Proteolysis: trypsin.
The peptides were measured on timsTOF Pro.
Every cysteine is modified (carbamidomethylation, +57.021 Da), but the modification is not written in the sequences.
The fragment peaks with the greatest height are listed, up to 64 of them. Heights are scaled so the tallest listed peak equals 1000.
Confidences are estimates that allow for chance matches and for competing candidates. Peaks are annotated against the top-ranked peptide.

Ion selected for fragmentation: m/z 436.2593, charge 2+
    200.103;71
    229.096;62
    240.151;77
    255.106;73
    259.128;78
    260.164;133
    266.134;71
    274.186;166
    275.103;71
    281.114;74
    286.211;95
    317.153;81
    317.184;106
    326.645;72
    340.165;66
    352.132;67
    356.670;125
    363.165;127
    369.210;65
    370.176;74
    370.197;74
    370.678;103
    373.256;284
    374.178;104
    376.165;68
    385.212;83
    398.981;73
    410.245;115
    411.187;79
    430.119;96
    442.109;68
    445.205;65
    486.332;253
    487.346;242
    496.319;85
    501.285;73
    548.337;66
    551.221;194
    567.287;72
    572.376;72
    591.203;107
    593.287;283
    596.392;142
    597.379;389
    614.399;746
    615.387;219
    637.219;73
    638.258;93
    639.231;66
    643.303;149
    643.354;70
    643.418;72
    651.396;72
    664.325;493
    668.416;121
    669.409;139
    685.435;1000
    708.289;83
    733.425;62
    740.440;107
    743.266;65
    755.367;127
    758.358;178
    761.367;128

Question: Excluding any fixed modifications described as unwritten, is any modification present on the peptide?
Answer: The answer is no.

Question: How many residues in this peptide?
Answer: The peptide is 7 residues long.

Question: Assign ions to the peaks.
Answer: 274.186 [y2], 373.256 [y3], 486.332 [y4], 597.379 [y5-NH3], 614.399 [y5], 668.416 [y6-NH3], 685.435 [y6]

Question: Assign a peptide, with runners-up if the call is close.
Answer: WAQLVVR (prob. 0.99)

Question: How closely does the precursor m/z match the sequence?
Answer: Since the calculated m/z is 436.2611, the error works out to -4.0 ppm.

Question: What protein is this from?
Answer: Aminopeptidase N (CCNA_03680, A0A0H3CCT8), residues 303 to 309.

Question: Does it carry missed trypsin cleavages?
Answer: No missed sites.

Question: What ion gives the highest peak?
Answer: The peak at m/z 685.435 is y6: the last 6 residues (AQLVVR), charge 1+.